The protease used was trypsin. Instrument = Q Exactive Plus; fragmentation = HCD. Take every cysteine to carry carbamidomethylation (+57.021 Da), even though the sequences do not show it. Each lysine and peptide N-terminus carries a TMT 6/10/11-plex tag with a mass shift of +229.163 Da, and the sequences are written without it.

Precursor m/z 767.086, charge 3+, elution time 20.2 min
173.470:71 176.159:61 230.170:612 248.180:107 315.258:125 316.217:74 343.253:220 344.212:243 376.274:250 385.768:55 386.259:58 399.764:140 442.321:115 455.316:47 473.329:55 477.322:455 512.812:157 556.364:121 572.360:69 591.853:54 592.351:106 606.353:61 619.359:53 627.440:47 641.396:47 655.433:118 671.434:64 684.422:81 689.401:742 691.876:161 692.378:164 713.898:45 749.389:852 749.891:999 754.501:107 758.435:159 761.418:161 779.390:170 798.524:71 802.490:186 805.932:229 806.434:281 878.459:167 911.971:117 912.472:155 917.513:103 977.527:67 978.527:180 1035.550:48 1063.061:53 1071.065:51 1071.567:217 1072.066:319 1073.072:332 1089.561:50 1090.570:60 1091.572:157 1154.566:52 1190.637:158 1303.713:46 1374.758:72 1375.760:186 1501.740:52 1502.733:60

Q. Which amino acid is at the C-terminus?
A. Lysine, written K.

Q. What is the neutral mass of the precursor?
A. Taking the proton mass 1.00728 off the m/z and then multiplying by 3 gives 2298.236 Da.

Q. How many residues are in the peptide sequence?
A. Length: 14 residues.

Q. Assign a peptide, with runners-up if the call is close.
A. NPKPEWGDDIPDTK - very strong

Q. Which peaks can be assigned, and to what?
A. 230.170 [whole tag], 316.217 [a1], 344.212 [b1], 376.274 [y1], 399.764 [b3++], 455.316 [PK internal], 477.322 [y2], 512.812 [b5++], 592.351 [y3], 689.401 [y4], 691.876 [b8++], 692.378 [b8++ 13C], 749.389 [b9++], 749.891 [b9++ 13C], 761.418 [parent-NH3+++], 798.524 [b3], 802.490 [y5], 805.932 [b10++], 806.434 [b10++ 13C], 911.971 [b12++], 912.472 [b12++ 13C], 917.513 [y6], 978.527 [y13++], 1089.561 [y8], 1090.570 [y8 13C], 1501.740 [y11], 1502.733 [y11 13C]

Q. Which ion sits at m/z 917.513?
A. The ion y6 gives the peak at m/z 917.513; it corresponds to the last 6 residues (DIPDTK), charge 1+.

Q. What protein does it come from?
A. asparagine synthase (glutamine-hydrolyzing) (CTHT_0063130, G0SEB2, Chaetomium thermophilum), residues 503 to 516.

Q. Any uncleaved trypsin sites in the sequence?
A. Missed cleavages: none.